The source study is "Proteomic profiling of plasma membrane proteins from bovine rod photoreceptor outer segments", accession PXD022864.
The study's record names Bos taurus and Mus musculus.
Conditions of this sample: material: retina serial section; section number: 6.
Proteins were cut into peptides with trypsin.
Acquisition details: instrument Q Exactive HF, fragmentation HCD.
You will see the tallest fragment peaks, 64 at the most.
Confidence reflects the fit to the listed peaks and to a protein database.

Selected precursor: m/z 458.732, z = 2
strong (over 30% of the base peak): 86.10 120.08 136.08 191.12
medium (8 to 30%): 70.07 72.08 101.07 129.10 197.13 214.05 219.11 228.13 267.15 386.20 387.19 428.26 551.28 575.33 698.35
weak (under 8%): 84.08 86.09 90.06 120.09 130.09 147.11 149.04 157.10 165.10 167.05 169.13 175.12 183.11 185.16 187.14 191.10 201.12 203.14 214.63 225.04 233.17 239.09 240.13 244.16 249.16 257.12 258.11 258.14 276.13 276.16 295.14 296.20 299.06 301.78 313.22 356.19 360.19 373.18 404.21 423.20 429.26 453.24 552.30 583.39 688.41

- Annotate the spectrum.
  147.11 y1 +K; 276.16 y2 +E; 404.21 y3 +Q; 551.28 y4 +F; 698.35 y5 +F; 219.11 b2 +AF; 129.10 y1-H2O; 130.09 y1-NH3; 258.14 y2-H2O; 386.20 y3-H2O; 387.19 y3-NH3; 191.12 a2; 423.20 int FFQ; 84.08 K-NH3 immonium; 101.07 Q immonium; 120.08 F immonium

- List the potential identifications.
  1. AFFFQEK | almost certain, 99%

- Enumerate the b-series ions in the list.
  b2.

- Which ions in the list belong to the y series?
  y1, y2, y3, y4 and y5.